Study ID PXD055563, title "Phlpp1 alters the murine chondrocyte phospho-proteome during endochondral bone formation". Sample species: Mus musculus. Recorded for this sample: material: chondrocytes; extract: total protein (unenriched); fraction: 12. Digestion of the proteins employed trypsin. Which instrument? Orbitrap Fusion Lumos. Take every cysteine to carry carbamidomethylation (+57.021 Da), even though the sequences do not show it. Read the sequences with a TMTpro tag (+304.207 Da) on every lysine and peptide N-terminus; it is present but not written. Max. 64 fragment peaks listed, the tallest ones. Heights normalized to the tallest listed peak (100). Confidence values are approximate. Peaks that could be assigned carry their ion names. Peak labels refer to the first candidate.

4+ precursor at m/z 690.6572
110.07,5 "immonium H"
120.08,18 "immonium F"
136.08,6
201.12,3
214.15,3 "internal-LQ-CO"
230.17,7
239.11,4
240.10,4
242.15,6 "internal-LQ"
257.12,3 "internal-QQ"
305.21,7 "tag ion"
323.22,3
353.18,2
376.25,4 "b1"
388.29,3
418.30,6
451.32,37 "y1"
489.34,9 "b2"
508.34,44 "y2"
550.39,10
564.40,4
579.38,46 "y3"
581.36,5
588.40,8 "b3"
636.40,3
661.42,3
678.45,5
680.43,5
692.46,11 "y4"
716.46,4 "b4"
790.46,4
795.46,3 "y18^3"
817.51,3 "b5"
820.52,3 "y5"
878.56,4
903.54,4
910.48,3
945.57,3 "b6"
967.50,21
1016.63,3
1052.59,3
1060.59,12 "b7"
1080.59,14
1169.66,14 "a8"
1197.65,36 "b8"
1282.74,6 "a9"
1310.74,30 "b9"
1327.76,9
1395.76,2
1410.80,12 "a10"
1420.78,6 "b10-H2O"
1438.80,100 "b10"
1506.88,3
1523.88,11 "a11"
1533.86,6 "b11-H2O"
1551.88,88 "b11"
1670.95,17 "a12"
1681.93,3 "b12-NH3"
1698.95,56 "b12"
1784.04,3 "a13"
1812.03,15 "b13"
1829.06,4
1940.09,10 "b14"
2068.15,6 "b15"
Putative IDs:
1. ALVQTQDHLQLFLQQLAGK (confidence 0.99)
Modified residues: only the fixed ones
Calculated monoisotopic mass: 2758.5991 Da
Intensity explained: 81%
Source protein: ER membrane protein complex subunit 1 (Emc1, Q8C7X2)
Precursor neutral mass: 2758.600 Da
Order taken from the database: none